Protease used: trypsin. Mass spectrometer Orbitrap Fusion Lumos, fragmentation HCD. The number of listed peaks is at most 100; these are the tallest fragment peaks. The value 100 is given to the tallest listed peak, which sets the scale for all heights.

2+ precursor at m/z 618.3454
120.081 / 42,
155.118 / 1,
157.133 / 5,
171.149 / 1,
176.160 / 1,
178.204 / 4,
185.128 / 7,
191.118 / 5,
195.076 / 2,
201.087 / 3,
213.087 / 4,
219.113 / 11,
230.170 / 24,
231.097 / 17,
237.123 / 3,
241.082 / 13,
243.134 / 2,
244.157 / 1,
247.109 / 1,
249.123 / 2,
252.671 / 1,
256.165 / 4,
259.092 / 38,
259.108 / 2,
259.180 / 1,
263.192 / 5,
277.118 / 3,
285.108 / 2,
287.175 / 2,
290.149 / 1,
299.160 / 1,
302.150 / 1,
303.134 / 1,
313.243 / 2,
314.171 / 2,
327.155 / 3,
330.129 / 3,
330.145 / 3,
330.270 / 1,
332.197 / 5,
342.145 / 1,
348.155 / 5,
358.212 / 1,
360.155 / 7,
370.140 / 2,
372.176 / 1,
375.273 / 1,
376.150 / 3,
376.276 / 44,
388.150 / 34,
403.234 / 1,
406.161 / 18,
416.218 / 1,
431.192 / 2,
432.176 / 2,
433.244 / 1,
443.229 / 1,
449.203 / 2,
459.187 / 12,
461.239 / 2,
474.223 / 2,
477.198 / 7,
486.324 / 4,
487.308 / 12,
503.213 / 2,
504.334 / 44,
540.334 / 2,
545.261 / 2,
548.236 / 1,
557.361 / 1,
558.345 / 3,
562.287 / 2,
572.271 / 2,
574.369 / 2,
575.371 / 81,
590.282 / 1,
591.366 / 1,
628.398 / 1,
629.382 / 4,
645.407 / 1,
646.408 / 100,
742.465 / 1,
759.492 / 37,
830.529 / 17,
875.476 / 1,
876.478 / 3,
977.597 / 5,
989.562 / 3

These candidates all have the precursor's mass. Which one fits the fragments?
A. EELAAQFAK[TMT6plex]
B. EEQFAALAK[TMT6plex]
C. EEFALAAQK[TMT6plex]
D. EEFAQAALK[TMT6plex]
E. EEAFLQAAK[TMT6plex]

It's C: EEFALAAQK[TMT6plex].

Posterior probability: 99%
Peaks accounted for: 120.08: imm. F, 157.13: internal-AL-CO, 185.13: internal-AL, 191.12: internal-FA-CO, 219.11: internal-FA, 230.17: tag ion, 231.10: a2, 241.08: b2-H2O, 249.12: internal-EF-CO, 256.17: internal-ALA, 259.09: b2, 259.11: internal-EF-H2O, 277.12: internal-EF, 330.15: internal-EFA-H2O, 332.20: internal-FAL, 348.16: internal-EFA, 376.28: y1, 388.15: b3-H2O, 403.23: internal-FALA, 406.16: b3, 449.20: a4, 459.19: b4-H2O, 461.24: internal-EFAL, 477.20: b4, 486.32: y2-H2O, 487.31: y2-NH3, 504.33: y2, 557.36: y3-H2O, 558.35: y3-NH3, 562.29: a5, 572.27: b5-H2O, 575.37: y3, 590.28: b5, 628.40: y4-H2O, 629.38: y4-NH3, 646.41: y4, 742.47: y5-NH3, 759.49: y5, 830.53: y6, 977.60: y7